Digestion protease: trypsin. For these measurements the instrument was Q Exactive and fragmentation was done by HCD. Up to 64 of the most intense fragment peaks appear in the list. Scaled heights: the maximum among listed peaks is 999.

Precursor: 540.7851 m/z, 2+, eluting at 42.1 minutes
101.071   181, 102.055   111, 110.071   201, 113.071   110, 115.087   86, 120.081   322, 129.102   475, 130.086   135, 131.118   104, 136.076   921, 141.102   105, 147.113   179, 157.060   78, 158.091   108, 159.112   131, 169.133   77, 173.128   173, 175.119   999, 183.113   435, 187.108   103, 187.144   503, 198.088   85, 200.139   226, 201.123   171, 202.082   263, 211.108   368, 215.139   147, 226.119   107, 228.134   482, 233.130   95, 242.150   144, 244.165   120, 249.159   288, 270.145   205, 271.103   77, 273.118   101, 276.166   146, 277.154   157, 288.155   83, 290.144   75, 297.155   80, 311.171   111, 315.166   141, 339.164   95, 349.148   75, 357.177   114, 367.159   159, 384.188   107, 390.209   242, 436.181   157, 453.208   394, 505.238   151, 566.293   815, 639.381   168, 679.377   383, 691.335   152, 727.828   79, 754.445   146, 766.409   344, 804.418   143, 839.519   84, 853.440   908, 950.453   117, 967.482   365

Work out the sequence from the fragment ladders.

Precursor m/z = 540.7851, charge = 2+, neutral mass = 1079.556 Da.

y ladder, read from the C-terminal end, beginning with water plus a proton (19.018):
y1 175.119: +156.101 = R
y2 290.144: +115.025 = D
y3 453.208: +163.064 = Y
y4 566.293: +113.085 = L/I
y5 679.377: +113.084 = L/I
y6 766.409: +87.032 = S
y7 853.440: +87.031 = S
y8 967.482: +114.042 = N
Subtracting the last y ion from MH+: 113.08 = L/I

Starting from a proton (1.007), the b series reads from the N-terminus:
b2 228.134: +227.127 = possibly A + R, or L/I + N, or Q + V (order not shown)
b3 315.166: +87.032 = S

LNSSIIYDR matches; calculated mass 1079.561 Da. These steps cannot tell L from I.

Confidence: 90%
Marked peaks: 175.119 y1, 136.076 Imm-Y, 853.440 y7, 566.293 y4, 228.134 b2, 183.113 internal-SI-18, 453.208 y3, 679.377 y5, 211.108 b2-17, 967.482 y8, 766.409 y6, 249.159 internal-IY-28, 202.082 internal-NS, 200.139 a2, 270.145 internal-SSI-18, 173.128 internal-SI-28, 201.123 internal-SI, 277.154 internal-IY, 436.181 y3-17, 315.166 b3, 950.453 y8-17, 158.091 y1-17, 384.188 b4-18, 273.118 y2-17, 288.155 internal-SSI, 297.155 b3-18, 290.144 y2